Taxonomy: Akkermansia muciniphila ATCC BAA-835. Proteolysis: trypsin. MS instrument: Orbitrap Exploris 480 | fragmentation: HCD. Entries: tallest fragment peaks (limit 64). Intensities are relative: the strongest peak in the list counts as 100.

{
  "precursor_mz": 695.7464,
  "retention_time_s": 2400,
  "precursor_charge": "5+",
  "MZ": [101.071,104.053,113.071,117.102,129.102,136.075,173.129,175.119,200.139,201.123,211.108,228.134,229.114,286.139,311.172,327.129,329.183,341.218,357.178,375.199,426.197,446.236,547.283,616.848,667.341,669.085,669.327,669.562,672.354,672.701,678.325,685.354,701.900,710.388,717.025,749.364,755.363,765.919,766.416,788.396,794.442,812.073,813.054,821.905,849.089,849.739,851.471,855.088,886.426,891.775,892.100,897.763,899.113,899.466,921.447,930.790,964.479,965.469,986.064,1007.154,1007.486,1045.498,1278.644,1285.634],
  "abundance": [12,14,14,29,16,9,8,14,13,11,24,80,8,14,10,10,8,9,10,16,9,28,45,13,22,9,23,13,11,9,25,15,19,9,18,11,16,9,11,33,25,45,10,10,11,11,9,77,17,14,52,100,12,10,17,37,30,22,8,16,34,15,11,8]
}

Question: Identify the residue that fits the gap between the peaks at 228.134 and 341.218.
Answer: Taking the difference yields 113.084, in agreement with leucine or isoleucine (L/I), residue mass 113.084.

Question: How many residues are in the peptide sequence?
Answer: Residues: 32.

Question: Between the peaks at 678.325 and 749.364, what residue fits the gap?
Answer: Taking the difference yields 71.039, in agreement with alanine (A), residue mass 71.037.

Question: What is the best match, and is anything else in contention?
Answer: VQLDGATVQEAVDYLRSQARTHDATAMTAAER (prob. 99%)

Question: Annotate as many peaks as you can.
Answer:
- 101.071: Q immonium
- 104.053: M immonium
- 136.075: Y immonium
- 173.129: TV-CO internal
- 175.119: y1
- 200.139: a2
- 201.123: TV internal
- 211.108: b2-NH3
- 228.134: b2
- 286.139: LDG internal
- 311.172: TVQ-H2O internal
- 329.183: TVQ internal
- 341.218: b3
- 357.178: QLD internal
- 375.199: y3
- 446.236: y4
- 547.283: y5
- 667.341: b7-H2O
- 678.325: y6
- 685.354: b7
- 717.025: y19+++
- 749.364: y7
- 755.363: y20+++
- 766.416: b8-H2O
- 788.396: y21+++
- 812.073: y22+++
- 855.088: y23+++
- 897.763: y24+++
- 921.447: y9
- 930.790: y25+++
- 964.479: y26+++
- 1007.154: y28+++
- 1007.486: y28+++ M+1
- 1045.498: y29+++

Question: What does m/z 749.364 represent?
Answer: Ion: y7. m/z: 749.364. Corresponds to the last 7 residues (AMTAAER), charge 1+.

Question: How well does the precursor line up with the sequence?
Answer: The calculated m/z comes out at 695.7464, for an error of 0.0 ppm.

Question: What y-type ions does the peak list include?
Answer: y1, y3, y4, y5, y6, y7, y9, y19, y20, y21, y22, y23, y24, y25, y26, y28 and y29.